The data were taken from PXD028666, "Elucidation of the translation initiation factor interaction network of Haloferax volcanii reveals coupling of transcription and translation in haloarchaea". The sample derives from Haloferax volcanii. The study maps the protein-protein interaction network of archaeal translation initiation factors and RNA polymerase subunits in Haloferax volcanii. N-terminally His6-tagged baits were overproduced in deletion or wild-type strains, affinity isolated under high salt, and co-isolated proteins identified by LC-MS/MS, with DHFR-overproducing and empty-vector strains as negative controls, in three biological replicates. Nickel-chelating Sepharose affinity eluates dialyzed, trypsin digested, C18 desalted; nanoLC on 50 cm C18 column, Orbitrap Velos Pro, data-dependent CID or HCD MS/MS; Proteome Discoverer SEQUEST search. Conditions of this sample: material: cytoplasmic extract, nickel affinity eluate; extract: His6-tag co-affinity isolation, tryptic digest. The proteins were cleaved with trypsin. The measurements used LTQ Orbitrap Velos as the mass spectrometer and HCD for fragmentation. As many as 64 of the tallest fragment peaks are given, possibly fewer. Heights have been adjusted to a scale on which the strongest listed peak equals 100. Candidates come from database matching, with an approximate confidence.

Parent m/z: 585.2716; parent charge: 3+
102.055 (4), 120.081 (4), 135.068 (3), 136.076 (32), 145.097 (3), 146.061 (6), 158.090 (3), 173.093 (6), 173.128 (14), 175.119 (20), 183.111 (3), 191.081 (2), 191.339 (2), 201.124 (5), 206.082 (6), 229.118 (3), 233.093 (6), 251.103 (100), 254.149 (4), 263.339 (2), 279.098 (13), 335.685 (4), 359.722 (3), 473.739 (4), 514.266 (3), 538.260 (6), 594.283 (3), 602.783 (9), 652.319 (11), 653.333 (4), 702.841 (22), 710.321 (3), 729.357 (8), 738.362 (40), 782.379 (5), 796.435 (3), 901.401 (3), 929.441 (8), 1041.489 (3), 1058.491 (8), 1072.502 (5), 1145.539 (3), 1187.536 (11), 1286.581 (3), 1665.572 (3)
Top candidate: DYATVEEFERD(-18.01)LER (leaning, 65%); DYATVEEFERDLE(-18.01)R (doubtful, 25%)
Measured neutral mass: 1752.793 Da
Fragment ions (best match): a2 at 251.103 | y12 2+ at 738.362 | Imm-Y at 136.076 | y11 2+ at 702.841 | y1 at 175.119 | internal TV-CO at 173.128 | b2 at 279.098 | y10 2+ at 652.319 | y9-NH3 at 1187.536 | y9 2+ at 602.783 | y7-NH3 at 929.441 | y8-NH3 at 1058.491 | y12-H2O 2+ at 729.357 | y8 2+ at 538.260 | internal AT at 173.093 | internal TV at 201.124 | y6-NH3 at 782.379 | y5 2+ at 335.685 | y7 2+ at 473.739 | y5-NH3 at 653.333 | Imm-E at 102.055 | Imm-F at 120.081 | internal VE at 229.118 | internal TV-H2O at 183.111 | y1-NH3 at 158.090 | internal AT-CO at 145.097 | y4 at 514.266